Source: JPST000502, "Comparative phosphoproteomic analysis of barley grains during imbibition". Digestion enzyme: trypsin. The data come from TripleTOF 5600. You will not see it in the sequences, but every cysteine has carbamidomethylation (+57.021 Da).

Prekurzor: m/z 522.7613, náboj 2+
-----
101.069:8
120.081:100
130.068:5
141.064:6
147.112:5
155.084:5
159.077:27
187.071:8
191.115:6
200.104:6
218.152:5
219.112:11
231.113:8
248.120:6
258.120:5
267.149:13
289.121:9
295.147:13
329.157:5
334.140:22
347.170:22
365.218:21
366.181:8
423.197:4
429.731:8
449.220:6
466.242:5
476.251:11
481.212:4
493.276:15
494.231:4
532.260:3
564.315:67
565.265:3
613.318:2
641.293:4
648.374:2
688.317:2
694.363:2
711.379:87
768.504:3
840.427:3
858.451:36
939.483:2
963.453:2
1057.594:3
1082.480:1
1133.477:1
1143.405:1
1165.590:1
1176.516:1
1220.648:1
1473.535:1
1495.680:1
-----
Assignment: DAFFAQFAK
Conf.: 0.99
PTMs: none | Error: +0.4 ppm | Share of listed intensity explained: 80% | Backbone bonds with an ion: 7 of 8 | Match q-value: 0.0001 | Observed mass: 1043.508 Da | Order taken from the database: D1-A2
Annotation:
120.081: imm(F)
147.112: y1
159.077: a2
187.071: b2
200.104: internal AQ
218.152: y2
219.112: internal AF
267.149: internal FF-CO
295.147: internal FF
334.140: b3
347.170: internal FAQ
365.218: y3
366.181: internal AFF
429.731: y7++
476.251: y4-NH3
481.212: b4
493.276: y4
564.315: y5
694.363: y6-NH3
711.379: y6
858.451: y7